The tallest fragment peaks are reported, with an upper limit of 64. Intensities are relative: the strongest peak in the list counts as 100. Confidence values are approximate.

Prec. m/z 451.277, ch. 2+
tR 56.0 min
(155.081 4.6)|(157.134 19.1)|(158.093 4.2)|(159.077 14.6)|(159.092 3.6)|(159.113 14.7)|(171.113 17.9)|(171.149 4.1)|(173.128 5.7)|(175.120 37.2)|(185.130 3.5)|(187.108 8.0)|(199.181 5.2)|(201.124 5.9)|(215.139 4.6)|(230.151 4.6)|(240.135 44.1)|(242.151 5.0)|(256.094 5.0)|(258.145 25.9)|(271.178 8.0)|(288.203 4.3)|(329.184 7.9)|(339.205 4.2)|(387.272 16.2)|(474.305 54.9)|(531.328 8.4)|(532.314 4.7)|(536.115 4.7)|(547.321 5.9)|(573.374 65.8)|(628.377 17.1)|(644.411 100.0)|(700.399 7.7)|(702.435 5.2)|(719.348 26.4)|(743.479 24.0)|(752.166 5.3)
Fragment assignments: 175.120 [y1], 288.203 [y2], 387.272 [y3], 474.305 [y4], 573.374 [y5], 644.411 [y6], 743.479 [y7], 159.077 [b2], 258.145 [b3], 329.184 [b4], 158.093 [y1-NH3], 271.178 [y2-NH3], 240.135 [b3-H2O], 230.151 [a3], 159.113 [internal-SV-CO], 171.113 [internal-VA], 187.108 [internal-SV]
Candidate peptides: {"ASVAVSVLR": "99%"}
Formula: C39H72N12O12
Intensity explained: 74%
Backbone bonds with an ion: 7 of 8
From protein: Coatomer subunit gamma (COP4, B8CB37)
Precursor neutral mass: 900.539 Da
Order taken from the database: A1-S2

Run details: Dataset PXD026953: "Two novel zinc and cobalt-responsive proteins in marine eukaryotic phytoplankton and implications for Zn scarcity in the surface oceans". The sample: organism: Thalassiosira pseudonana; strain: CCMP1335; material: whole cells; treatment: cobalt added (no zinc); time: log phase; medium: EDTA-buffered trace metal seawater medium. The sample was digested using trypsin. For these measurements the instrument was Q Exactive.